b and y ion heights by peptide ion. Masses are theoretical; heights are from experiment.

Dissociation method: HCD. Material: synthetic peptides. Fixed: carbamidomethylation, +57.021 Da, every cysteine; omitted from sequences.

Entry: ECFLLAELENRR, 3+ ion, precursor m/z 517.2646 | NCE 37
175.119 17 y1
223.135 8 y3++
287.656 1 y4++
290.081 10 b2
331.220 1 y2
344.198 21 y5++
408.720 9 y6++
437.149 2 b3
444.238 56 y7++
445.263 8 y3
500.780 100 y8++
557.322 71 y9++
574.306 3 y4
630.857 76 y10++
687.390 4 y5
710.872 8 y11++
816.432 3 y6
887.469 5 y7
1000.553 2 y8

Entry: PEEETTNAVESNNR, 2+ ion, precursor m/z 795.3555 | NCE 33
175.119 9 y1
227.103 100 b2
289.162 10 y2
356.145 72 b3
403.205 10 y3
485.188 52 b4
490.237 57 y4
586.235 16 b5
619.279 81 y5
682.308 2 y12++
687.283 5 b6
718.348 74 y6
789.385 68 y7
801.326 6 b7
872.363 12 b8
903.428 71 y8
971.432 4 b9
1004.476 75 y9
1100.474 2 b10
1105.523 73 y10
1234.566 40 y11
1363.608 49 y12
1492.651 13 y13

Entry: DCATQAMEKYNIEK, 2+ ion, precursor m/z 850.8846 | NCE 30
147.113 49 y1
276.065 100 b2
276.155 56 y2
347.102 73 b3
389.239 22 y3
448.150 49 b4
503.282 29 y4
563.284 5 y9++
576.208 15 b5
627.313 10 y10++
647.245 41 b6
656.768 12 b11++
666.346 44 y5
677.837 41 y11++
713.356 49 y12++
778.286 10 b7
793.371 44 y13++
794.441 44 y6
907.328 12 b8
923.483 39 y7
1035.423 2 b9
1054.524 66 y8
1125.561 90 y9
1198.487 12 b10
1253.620 32 y10
1312.530 17 b11
1354.667 29 y11

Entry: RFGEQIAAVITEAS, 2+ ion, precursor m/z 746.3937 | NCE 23
106.050 4 y1
177.087 14 y2
306.130 6 y3
401.714 7 b7++
407.177 30 y4
437.233 20 b8++
486.767 65 b9++
520.261 25 y5
543.309 62 b10++
593.833 42 b11++
619.330 10 y6
658.354 38 b12++
690.367 100 y7
693.872 70 b13++
731.383 17 b6
802.421 16 b7
873.458 33 b8
972.526 70 b9
1085.610 64 b10
1186.658 22 b11

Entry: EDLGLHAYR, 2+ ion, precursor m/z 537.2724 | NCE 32
175.119 20 y1
245.077 38 b2
273.643 40 y4++
330.185 12 y5++
338.182 19 y2
358.161 4 b3
358.696 34 y6++
409.219 55 y3
415.182 9 b4
415.238 73 y7++
472.751 17 y8++
528.266 96 b5
546.278 100 y4
659.362 22 y5
665.325 5 b6
716.384 79 y6
736.362 3 b7
829.468 20 y7
899.426 1 b8
944.495 5 y8

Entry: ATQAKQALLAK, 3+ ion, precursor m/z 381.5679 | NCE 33
147.113 95 y1
173.092 24 b2
218.150 100 y2
301.151 14 b3
331.234 53 y3
372.188 6 b4
386.258 7 y7++
421.777 9 y8++
444.318 28 y4
515.355 36 y5
536.330 8 y10++
628.341 14 b6
643.414 29 y6
699.378 5 b7
771.509 19 y7
842.546 16 y8